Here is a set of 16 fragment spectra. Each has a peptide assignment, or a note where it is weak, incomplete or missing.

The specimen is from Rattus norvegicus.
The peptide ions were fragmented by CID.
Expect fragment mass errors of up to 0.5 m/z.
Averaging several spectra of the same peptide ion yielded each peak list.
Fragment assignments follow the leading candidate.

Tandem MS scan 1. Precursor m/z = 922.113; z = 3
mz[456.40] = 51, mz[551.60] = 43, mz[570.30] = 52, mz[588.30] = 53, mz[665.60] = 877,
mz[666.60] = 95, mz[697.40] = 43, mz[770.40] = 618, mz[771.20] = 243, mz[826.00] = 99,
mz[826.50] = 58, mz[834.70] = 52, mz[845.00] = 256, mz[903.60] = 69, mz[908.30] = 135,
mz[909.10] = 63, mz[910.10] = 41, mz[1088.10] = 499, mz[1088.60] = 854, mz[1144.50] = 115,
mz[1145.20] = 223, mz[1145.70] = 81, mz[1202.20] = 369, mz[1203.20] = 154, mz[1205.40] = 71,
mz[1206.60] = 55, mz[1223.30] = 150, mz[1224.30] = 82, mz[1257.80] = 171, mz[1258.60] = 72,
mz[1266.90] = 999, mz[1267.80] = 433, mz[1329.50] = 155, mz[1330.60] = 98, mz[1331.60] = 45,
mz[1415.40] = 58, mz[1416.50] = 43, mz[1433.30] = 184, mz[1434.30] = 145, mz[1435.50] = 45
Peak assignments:
y4	456.40
y10^2	551.60
b5-H2O	570.30
b5	588.30
y12^2	665.60
y6	697.40
y14^2	770.40
y15^2	834.70
y16^2	908.30
y20^2	1088.60
y12	1329.50
y12 M+1	1330.60
Candidates:
#1 TEEDLCVGCFQPIPMDSSDLKPVLK - 90%
PTMs: none
Formula: C120H194N28O40S3
Bonds covered: 8 of 24

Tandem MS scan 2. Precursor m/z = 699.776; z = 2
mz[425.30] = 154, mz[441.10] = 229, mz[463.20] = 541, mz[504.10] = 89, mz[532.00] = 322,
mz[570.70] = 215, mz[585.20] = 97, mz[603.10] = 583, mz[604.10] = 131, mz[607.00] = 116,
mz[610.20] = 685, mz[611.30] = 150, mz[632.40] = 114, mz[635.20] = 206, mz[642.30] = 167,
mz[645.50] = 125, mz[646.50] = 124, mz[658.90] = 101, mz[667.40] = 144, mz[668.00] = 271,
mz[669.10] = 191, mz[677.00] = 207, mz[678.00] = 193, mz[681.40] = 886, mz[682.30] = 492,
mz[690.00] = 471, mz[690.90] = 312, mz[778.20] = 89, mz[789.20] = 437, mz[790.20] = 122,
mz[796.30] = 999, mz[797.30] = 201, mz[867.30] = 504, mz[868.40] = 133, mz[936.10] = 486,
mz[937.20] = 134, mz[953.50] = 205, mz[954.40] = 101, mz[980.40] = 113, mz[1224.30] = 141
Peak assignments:
y7-H2O^2	425.30
y3	463.20
a4	504.10
b4	532.00
y9^2	570.70
b5-H2O	585.20
b5	603.10
b5 M+1	604.10
y4	610.20
y4 M+1	611.30
y10^2	635.20
y5	681.40
y5 M+1	682.30
y6-H2O	778.20
b7	789.20
b7 M+1	790.20
y6	796.30
y6 M+1	797.30
y7	867.30
y7 M+1	868.40
b8	936.10
b8 M+1	937.20
y8	980.40
b10	1224.30
Candidates:
#1 [Acetyl]-SEC[Carbamidomethyl]LADAM[Oxidation]C[Carbamidomethyl]QR - 99%
PTMs: acetylation on the N-terminus, carbamidomethylation on C3, oxidation on M8 and carbamidomethylation on C9
Formula: C52H87N17O22S3
Bonds covered: 9 of 10

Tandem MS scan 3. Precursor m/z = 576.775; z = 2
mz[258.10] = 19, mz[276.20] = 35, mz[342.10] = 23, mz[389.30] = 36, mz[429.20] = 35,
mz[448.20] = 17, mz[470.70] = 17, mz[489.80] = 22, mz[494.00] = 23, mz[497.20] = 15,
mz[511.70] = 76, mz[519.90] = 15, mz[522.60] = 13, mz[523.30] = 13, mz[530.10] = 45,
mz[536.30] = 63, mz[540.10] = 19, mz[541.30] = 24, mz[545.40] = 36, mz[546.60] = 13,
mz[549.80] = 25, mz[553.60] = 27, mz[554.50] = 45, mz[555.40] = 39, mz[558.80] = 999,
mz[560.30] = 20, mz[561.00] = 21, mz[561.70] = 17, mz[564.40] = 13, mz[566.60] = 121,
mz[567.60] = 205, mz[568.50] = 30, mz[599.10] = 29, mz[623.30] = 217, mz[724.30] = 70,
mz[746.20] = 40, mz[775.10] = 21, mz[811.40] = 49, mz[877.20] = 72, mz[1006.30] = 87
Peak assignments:
y2	276.20
b3	342.10
y3	389.30
b4	429.20
b5	530.10
y4	536.30
precursor-H2O^2	567.60
b6-H2O	599.10
y5	623.30
y6	724.30
b7-H2O	746.20
y7	811.40
b8	877.20
b9	1006.30
Candidates:
#1 Q[Gln->pyro-Glu]TESTSFLEK - 99%
PTMs: cyclisation to pyroglutamate on Q1
Formula: C50H77N11O20
Bonds covered: 7 of 9

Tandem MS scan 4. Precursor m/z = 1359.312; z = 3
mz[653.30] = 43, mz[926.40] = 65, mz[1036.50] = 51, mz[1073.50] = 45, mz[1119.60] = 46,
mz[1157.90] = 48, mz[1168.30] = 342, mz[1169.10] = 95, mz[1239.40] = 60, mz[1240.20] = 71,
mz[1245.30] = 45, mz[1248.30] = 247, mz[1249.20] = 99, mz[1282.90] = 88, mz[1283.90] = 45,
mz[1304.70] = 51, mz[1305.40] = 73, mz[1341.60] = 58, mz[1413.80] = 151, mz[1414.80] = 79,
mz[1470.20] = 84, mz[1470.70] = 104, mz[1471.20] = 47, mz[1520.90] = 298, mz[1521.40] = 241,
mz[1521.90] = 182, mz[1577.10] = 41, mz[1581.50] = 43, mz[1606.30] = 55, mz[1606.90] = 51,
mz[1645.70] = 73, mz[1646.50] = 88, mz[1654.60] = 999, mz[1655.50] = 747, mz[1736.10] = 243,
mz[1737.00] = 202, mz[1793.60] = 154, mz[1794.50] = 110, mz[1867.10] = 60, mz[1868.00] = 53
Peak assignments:
y5	653.30
y8	926.40
b9	1036.50
y9	1073.50
y31^3	1157.90
y21^2	1168.30
y22^2	1248.30
y34^3	1282.90
y23^2	1304.70
y25^2	1413.80
y26^2	1470.20
y27^2	1520.90
y28^2	1577.10
y30^2 or b30^2	1654.60
y31^2	1736.10
y32^2	1793.60
y33^2	1867.10
Candidates:
#1 TELFDYPGITLSMIC[Carbamidomethyl]PGPVHSNIFQNAFTGDFTETR - 90%
PTMs: carbamidomethylation on C15
Formula: C183H271N45O57S2
Bonds covered: 14 of 35

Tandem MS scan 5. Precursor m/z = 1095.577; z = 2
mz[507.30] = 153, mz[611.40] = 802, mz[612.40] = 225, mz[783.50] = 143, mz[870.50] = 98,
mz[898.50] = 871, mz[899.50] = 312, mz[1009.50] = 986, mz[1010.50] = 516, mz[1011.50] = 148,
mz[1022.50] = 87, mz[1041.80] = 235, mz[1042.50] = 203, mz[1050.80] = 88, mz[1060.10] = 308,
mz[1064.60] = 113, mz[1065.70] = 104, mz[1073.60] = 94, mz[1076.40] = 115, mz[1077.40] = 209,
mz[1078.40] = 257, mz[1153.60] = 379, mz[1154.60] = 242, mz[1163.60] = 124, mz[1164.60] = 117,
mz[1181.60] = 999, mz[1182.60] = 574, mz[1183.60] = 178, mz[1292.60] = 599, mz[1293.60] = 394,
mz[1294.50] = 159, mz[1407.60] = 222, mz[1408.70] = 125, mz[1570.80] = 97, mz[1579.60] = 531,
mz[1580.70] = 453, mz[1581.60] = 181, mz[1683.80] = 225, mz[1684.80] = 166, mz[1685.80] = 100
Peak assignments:
y4	507.30
b5	611.40
b5 M+1	612.40
y6	783.50
a8	870.50
b8	898.50
b8 M+1	899.50
y8	1009.50
y8 M+1	1010.50
b18^2	1022.50
b10-H2O	1064.60
b11-H2O	1163.60
b11	1181.60
b11 M+1	1182.60
y11	1292.60
y11 M+1	1293.60
b13	1407.60
b13 M+1	1408.70
b14	1570.80
y14	1579.60
y14 M+1	1580.70
b15	1683.80
b15 M+1	1684.80
Candidates:
#1 RILIDTGEPSVPEYISC[Carbamidomethyl]LK - 90%
PTMs: carbamidomethylation on C17
Formula: C97H160N24O31S
Bonds covered: 7 of 18

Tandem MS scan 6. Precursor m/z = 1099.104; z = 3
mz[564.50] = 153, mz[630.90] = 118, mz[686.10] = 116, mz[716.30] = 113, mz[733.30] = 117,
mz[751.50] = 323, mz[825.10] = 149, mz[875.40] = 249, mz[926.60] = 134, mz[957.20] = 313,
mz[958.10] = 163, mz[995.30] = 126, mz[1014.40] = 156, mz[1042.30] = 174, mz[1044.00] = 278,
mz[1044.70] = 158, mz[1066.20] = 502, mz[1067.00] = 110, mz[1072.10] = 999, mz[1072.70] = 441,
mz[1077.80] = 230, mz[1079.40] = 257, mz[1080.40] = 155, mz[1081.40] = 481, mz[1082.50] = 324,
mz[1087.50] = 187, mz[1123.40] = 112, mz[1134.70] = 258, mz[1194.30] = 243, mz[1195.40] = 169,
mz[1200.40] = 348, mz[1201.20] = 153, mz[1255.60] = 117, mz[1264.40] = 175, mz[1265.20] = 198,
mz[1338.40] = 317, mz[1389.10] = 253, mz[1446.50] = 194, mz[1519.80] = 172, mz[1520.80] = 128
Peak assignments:
y11^2	630.90
y6	716.30
y13^2	751.50
y14^2	825.10
y15^2	875.40
y16^2	957.20
b8-NH3	995.30
y17^2	1014.40
b9-NH3	1123.40
y21^2	1200.40
y22-H2O^2	1255.60
y22^2	1264.40
y23^2	1338.40
y25^2	1446.50
y26^2	1519.80
Candidates:
#1 QEFDTM[Oxidation]EDQAGDYTM[Oxidation]LQDQEGDM[Oxidation]DHGLK - 90%
PTMs: oxidation on M6, oxidation on M15 and oxidation on M23
Formula: C133H199N35O57S3
Bonds covered: 12 of 27

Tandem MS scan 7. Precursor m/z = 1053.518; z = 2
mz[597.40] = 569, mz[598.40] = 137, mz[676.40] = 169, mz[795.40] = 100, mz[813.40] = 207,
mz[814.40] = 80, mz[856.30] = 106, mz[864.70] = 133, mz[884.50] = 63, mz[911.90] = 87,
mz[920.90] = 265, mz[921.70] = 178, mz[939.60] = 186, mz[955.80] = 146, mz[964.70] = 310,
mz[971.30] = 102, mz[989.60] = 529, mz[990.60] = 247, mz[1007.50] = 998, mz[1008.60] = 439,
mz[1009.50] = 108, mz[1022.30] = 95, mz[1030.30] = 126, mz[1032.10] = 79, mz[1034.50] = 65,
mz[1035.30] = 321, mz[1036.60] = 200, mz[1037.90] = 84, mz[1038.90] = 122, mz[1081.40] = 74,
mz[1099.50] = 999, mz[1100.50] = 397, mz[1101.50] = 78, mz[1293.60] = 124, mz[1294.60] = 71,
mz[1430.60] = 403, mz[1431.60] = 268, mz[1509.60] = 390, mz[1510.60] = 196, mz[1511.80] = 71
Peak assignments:
b5	597.40
b5 M+1	598.40
y6	676.40
y7-H2O or b7-H2O	795.40
y7 or b7	813.40
a8	856.30
b16^2	864.70
b8	884.50
y17^2	939.60
b18^2	964.70
b9	971.30
y9	1007.50
y9 M+1	1008.60
b10-H2O	1081.40
b10	1099.50
b10 M+1	1100.50
y12 or b12	1293.60
b13	1430.60
b13 M+1	1431.60
y14	1509.60
y14 M+1	1510.60
Candidates:
#1 VERPDSEASKPPHPSLLSC[Carbamidomethyl] - 99%
PTMs: carbamidomethylation on C19
Formula: C89H144N26O31S
Bonds covered: 8 of 18

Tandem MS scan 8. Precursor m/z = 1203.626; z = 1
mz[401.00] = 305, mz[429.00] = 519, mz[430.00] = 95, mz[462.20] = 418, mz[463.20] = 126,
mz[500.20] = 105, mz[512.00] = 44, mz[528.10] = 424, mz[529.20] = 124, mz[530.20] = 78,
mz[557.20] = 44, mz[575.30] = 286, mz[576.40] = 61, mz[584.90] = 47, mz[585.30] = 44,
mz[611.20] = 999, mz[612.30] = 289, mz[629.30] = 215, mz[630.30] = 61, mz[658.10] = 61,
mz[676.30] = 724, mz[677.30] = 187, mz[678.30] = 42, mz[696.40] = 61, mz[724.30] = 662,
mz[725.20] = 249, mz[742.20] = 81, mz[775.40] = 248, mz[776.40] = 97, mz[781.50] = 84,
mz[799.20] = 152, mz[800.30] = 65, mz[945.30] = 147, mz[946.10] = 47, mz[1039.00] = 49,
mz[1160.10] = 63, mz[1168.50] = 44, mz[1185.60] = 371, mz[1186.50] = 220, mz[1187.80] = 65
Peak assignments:
b4	429.00
b4 M+1	430.00
y4	462.20
y4 M+1	463.20
a5	500.20
b5	528.10
b5 M+1	529.20
y5	575.30
y5 M+1	576.40
b6-H2O	611.20
b6-H2O M+1	612.30
b6	629.30
b6 M+1	630.30
y6	676.30
y6 M+1	677.30
b7-H2O	724.30
b7-H2O M+1	725.20
b7	742.20
y7	775.40
y7 M+1	776.40
b8-H2O	781.50
b8	799.20
b8 M+1	800.30
y9	945.30
precursor-H2O	1185.60
Candidates:
#1 Q[Gln->pyro-Glu]FGIVTIGEEK - 99%
PTMs: cyclisation to pyroglutamate on Q1
Formula: C55H86N12O18
Bonds covered: 6 of 10

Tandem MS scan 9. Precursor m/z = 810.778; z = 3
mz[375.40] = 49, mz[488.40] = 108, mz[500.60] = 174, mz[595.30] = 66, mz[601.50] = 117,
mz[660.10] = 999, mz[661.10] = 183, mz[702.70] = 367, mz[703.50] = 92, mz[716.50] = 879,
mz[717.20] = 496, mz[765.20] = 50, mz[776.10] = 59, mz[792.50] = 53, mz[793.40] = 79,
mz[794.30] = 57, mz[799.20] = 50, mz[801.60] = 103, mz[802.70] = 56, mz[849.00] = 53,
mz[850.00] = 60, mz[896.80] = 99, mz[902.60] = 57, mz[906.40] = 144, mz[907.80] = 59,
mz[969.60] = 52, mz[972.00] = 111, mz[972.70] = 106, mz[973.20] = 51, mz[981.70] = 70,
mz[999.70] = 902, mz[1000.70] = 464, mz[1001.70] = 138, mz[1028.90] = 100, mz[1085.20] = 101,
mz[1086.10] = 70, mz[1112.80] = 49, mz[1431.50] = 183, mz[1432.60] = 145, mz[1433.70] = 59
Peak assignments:
y3	375.40
y4	488.40
y9^2	500.60
b9^2	595.30
y5	601.50
b10^2	660.10
b11^2	716.50
b12^2	765.20
y7	801.60
y7 M+1	802.70
b14-H2O^2	850.00
y15^2	896.80
y8	902.60
b15-H2O^2	906.40
b16^2	972.00
y9-H2O	981.70
y9	999.70
y9 M+1	1000.70
b17^2	1028.90
b18^2	1085.20
y10	1112.80
Candidates:
#1 Q[Gln->pyro-Glu]WLDLHLYHEIPTSLLILSR - 99%
PTMs: cyclisation to pyroglutamate on Q1
Formula: C115H176N28O30
Bonds covered: 10 of 19

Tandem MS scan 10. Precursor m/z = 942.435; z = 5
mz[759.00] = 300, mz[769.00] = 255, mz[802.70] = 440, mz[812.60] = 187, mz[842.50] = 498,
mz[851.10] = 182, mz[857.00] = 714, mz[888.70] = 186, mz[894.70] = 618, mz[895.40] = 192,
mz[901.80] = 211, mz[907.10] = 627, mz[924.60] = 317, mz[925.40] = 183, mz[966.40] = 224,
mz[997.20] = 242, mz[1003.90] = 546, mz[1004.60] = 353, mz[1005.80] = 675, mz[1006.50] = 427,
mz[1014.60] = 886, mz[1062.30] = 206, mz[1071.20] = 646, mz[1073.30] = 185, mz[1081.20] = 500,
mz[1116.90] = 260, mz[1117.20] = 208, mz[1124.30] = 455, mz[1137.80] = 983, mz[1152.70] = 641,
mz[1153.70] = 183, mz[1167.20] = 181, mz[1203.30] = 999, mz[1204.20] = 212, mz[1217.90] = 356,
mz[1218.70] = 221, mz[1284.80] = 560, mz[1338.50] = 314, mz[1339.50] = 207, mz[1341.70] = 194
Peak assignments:
b20^3	759.00
y13^2	769.00
b21^3	802.70
y20^3 or y7-H2O	812.60
y14^2	842.50
b22^3	857.00
b23^3	894.70
y23^3	901.80
y15^2	907.10
b25^3	966.40
b17^2	1003.90
y17^2	1014.60
y18^2	1071.20
b19^2	1081.20
b20^2	1137.80
y19^2	1152.70
b21^2	1203.30
y20^2	1217.90
b22^2	1284.80
Candidates:
#1 TNTFRPTMPDEVSRPNYPGIMYLQSEFDLGC[Carbamidomethyl]TC[Carbamidomethyl]DDKVEPK - 90%
PTMs: carbamidomethylation on C31 and carbamidomethylation on C33
Formula: C203H311N53O68S4
Bonds covered: 9 of 39

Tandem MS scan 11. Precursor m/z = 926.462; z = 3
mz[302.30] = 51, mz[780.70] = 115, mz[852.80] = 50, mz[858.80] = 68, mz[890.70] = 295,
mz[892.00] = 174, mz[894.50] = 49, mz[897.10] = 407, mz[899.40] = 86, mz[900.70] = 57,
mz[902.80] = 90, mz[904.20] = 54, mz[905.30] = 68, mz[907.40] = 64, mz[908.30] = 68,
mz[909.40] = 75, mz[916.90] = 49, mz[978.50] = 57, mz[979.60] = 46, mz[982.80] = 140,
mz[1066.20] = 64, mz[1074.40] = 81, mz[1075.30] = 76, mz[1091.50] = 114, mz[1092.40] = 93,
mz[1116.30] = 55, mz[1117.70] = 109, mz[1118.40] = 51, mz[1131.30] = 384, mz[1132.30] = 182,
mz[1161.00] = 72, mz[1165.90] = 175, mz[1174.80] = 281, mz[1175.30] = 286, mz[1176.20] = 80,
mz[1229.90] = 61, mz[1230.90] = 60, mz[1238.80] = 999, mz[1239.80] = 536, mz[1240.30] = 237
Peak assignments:
y3	302.30
b13^2	780.70
b23^3	897.10
y17^2	900.70
b15^2	902.80
b7	978.50
b16^2	982.80
b18^2 or b8-NH3	1074.40
b8	1091.50
b8 M+1	1092.40
b19^2	1131.30
b20^2	1174.80
b21^2	1238.80
Candidates:
#1 REYWETLLPASGRPFC[Carbamidomethyl]PSLSKPDA - 90%
PTMs: carbamidomethylation on C16
Formula: C125H189N33O37S
Bonds covered: 9 of 23

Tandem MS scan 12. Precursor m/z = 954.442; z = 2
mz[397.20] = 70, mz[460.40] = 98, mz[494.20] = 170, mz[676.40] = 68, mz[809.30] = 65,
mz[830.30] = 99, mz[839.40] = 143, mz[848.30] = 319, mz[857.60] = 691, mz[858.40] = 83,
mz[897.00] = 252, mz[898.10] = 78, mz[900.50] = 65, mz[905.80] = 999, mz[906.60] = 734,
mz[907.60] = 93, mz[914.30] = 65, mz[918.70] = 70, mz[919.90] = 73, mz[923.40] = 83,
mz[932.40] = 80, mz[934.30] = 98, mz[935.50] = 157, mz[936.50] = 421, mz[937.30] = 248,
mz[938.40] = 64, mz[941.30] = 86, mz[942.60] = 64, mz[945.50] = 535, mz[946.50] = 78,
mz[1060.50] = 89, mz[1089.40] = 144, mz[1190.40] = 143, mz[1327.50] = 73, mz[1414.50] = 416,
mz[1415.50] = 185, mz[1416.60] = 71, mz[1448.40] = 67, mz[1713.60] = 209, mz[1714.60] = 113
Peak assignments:
y4	460.40
b5	494.20
y6	676.40
y7	839.40
y15-H2O^2	848.30
y15^2	857.60
y16-H2O^2	897.00
y16^2	905.80
precursor-H2O^2	945.50
y9	1089.40
y10	1190.40
y11	1327.50
y12	1414.50
y12 M+1	1415.50
b13	1448.40
y15	1713.60
y15 M+1	1714.60
Candidates:
#1 PPPSDSHTSYYSESVVR - 99%
PTMs: none
Formula: C83H122N22O30
Bonds covered: 9 of 16

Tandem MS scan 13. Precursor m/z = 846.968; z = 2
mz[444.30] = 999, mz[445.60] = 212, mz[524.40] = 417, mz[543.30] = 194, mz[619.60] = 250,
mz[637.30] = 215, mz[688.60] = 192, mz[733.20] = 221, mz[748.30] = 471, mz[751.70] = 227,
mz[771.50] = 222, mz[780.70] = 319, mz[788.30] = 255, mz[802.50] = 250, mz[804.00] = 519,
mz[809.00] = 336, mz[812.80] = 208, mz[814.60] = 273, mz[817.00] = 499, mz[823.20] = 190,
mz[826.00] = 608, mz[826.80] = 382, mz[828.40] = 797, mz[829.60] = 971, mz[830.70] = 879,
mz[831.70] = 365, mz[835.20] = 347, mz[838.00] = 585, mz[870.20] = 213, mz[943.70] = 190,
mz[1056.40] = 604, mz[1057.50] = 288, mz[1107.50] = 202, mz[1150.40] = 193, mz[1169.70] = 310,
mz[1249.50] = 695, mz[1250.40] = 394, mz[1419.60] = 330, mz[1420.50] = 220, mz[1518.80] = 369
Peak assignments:
y4	444.30
b5	524.40
y5	543.30
b6	637.30
y7	771.50
b8	823.20
precursor-H2O^2	838.00
y10	1056.40
y10 M+1	1057.50
b11	1150.40
y11	1169.70
b12	1249.50
b12 M+1	1250.40
b14	1419.60
b14 M+1	1420.50
b15	1518.80
Candidates:
#1 Q[Gln->pyro-Glu]QGQVLGEVDLVGIVR - 99%
PTMs: cyclisation to pyroglutamate on Q1
Formula: C74H125N21O24
Bonds covered: 8 of 15

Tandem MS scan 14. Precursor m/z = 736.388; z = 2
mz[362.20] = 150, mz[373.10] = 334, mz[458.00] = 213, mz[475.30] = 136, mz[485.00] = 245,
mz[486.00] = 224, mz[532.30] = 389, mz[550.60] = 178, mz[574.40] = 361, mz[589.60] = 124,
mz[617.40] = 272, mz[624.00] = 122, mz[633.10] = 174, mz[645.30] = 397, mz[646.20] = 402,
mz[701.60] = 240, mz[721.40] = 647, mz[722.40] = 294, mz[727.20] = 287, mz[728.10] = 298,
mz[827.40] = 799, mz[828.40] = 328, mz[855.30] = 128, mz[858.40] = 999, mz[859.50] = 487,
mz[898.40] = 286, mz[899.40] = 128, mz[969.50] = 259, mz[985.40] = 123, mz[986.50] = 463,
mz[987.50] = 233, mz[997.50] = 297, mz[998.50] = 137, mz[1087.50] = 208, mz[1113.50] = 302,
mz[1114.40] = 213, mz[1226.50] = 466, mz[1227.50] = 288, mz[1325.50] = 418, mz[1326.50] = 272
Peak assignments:
b3	373.10
y9^2	550.60
y5	574.40
y10^2	624.00
y6	721.40
y6 M+1	722.40
precursor-H2O^2	727.20
y7	858.40
y7 M+1	859.50
b7	898.40
b7 M+1	899.40
y8-NH3	969.50
b8	985.40
y8	986.50
y8 M+1	987.50
b9	1113.50
b9 M+1	1114.40
b10	1226.50
b10 M+1	1227.50
b11	1325.50
b11 M+1	1326.50
Candidates:
#1 Q[Gln->pyro-Glu]NFIQHFSQIVK - 99%
PTMs: cyclisation to pyroglutamate on Q1
Formula: C69H102N18O18
Bonds covered: 10 of 11

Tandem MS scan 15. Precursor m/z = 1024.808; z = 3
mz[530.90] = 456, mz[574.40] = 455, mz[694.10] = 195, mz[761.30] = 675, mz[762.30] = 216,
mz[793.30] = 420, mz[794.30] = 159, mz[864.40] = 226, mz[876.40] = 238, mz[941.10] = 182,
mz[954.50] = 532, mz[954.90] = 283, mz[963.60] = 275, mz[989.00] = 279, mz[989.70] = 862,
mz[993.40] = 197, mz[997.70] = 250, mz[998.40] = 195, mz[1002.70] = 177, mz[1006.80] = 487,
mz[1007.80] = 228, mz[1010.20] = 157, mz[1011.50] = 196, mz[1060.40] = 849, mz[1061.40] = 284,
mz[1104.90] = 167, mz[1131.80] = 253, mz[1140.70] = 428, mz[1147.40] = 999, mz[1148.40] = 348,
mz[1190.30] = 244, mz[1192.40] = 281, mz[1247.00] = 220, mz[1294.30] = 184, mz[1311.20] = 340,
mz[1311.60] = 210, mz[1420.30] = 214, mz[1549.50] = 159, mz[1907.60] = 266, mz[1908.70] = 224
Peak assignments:
y9^2	530.90
y10^2	574.40
b6	694.10
y6	761.30
b7	793.30
b7 M+1	794.30
b8	864.40
y7	876.40
y16^2	941.10
b17-H2O^2	954.50
b17^2	963.60
b9	993.40
b18-H2O^2 or b18-NH3^2	998.40
b18^2	1006.80
y9	1060.40
y9 M+1	1061.40
y19^2	1104.90
y20^2	1140.70
y10	1147.40
y10 M+1	1148.40
y21^2	1190.30
b11	1192.40
y22^2	1247.00
y11	1294.30
y23^2	1311.20
b14	1549.50
Candidates:
#1 Q[Gln->pyro-Glu]QLVELVAEQADLEQTFSPSDPDC[Carbamidomethyl]VDR - 99%
PTMs: cyclisation to pyroglutamate on Q1 and carbamidomethylation on C24
Formula: C130H202N34O50S
Bonds covered: 13 of 26

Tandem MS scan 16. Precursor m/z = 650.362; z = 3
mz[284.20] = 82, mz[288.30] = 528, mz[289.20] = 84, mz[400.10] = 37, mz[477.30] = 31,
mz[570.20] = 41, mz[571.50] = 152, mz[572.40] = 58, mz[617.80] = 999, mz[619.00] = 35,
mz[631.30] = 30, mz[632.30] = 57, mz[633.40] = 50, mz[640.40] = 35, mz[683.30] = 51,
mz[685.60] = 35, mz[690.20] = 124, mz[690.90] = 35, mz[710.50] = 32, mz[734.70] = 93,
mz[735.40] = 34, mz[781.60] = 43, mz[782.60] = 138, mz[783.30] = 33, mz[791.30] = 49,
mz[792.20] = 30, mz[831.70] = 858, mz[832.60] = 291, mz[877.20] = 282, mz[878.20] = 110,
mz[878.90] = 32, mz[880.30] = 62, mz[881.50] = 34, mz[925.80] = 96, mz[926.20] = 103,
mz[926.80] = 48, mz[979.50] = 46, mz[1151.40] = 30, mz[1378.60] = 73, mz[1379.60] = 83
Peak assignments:
y2	288.30
y18^3	617.80
b13-H2O^2	631.30
b13^2	640.40
b14^2	690.20
b7	710.50
y14^2	734.70
b17^2	831.70
y17^2	877.20
b18-H2O^2	878.90
b9	880.30
y18^2	925.80
b10	979.50
b12	1151.40
b14	1378.60
Candidates:
#1 VPGDIVEVAVGDKVPADLR - 50%
#2 VPGDIVEVAVGDKVPADIR - 50%
Mass alone cannot separate the I and L versions.